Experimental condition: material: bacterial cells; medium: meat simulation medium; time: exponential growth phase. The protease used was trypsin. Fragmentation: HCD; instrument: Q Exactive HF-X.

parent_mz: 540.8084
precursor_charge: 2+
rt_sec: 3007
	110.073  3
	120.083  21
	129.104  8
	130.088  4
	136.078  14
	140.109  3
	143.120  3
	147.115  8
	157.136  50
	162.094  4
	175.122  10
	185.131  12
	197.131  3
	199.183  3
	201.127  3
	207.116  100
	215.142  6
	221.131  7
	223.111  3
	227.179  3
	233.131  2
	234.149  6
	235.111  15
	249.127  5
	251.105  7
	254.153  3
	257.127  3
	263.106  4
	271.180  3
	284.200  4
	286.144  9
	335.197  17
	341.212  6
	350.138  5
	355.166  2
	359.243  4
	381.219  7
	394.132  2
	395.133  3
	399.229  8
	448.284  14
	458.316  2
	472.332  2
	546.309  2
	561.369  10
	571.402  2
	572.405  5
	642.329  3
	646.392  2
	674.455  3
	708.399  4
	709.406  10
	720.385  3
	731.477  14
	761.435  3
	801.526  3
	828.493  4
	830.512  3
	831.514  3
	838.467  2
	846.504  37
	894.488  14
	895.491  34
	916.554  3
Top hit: SFDGLIITSK, 99%
Modified residues: none; Molecular formula: C49H81N11O16; Bond coverage: 8 of 9; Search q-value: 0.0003; Protein's organism: Brochothrix thermosphacta; Measured neutral mass: 1079.602 Da; Residues the ladder does not order: S1-F2
Explained peaks: 147.12: y1, 234.15: y2, 335.20: y3, 448.28: y4, 561.37: y5, 674.46: y6, 731.48: y7, 846.50: y8, 235.11: b2, 350.14: b3, 129.10: y1-18, 130.09: y1-17, 828.49: y8-18, 207.12: a2, 197.13: int. IT-18, 199.18: int. LI-28, 215.14: int. IT, 227.18: int. LI, 263.11: int. FD, 284.20: int. GLI, 286.14: int. DGL, 399.23: int. DGLI, 120.08: immonium F